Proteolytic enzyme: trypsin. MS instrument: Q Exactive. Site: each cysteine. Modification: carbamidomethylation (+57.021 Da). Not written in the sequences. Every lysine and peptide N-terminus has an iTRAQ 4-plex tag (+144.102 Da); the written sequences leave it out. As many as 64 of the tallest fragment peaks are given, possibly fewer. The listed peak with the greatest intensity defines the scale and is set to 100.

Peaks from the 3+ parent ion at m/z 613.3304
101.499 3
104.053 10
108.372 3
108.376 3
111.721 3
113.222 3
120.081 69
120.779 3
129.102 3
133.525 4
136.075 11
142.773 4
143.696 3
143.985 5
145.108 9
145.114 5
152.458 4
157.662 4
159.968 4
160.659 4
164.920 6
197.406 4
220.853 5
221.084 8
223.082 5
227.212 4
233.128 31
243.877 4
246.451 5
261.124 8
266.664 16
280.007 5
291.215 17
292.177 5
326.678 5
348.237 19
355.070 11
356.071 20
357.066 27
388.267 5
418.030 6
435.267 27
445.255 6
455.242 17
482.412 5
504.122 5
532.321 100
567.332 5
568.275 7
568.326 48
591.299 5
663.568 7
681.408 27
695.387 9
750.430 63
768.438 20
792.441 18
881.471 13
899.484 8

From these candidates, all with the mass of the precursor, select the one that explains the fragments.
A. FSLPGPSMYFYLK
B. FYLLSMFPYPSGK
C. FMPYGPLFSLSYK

Result: B, FYLLSMFPYPSGK.

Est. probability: 99%
What each peak is: imm M 104.053; imm F 120.081; imm Y 136.075; whole tag 145.108; int PY-CO 233.128; int PY 261.124; y4++ 266.664; y1+ 291.215; b1+ 292.177; y2+ 348.237; y3+ 435.267; b2+ 455.242; y4+ 532.321; b3+ 568.326; b4+ 681.408; y5+ 695.387; b5-H2O+ 750.430; b5+ 768.438; y6+ 792.441; b6-H2O+ 881.471; b6+ 899.484